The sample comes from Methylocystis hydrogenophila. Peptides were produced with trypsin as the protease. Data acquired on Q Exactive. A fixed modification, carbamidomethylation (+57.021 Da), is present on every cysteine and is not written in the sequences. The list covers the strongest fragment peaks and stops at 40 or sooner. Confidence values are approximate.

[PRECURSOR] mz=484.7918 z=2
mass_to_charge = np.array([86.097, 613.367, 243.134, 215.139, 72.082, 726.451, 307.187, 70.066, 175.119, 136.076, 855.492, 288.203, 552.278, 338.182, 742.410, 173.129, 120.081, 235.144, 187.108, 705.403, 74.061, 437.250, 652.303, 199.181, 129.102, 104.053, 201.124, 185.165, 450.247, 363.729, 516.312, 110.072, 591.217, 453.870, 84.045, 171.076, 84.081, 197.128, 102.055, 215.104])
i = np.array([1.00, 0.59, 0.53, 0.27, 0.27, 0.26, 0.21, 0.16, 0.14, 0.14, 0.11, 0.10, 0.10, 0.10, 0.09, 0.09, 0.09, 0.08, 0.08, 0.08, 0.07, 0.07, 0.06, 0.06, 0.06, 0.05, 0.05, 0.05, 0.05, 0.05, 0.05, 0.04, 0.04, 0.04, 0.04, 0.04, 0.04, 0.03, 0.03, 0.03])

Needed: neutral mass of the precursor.
(m/z − 1.00728) × 2 = 967.569 Da.

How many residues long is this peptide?
It contains 8 residues.

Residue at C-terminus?
R, arginine.

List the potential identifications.
1. IELPVELR	99%

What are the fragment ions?
immonium P 70.066; immonium V 72.082; immonium E-H2O 84.045; immonium L/I 86.097; immonium E 102.055; y1 175.119; internal PV 197.128; a2 215.139; b2 243.134; y2 288.203; y5++ 307.187; y6++ 363.729; y4 516.312; y5 613.367; y6 726.451; y7 855.492

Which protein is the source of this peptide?
DUF4159 domain-containing protein (F7D13_00505, A0ABX6EF96, Methylocystis rosea), residues 270 to 277 (not unique: other genes encoding it, 1).

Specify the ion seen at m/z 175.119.
m/z 175.119 is assigned as y1, that is, the last residue (R), charge 1+.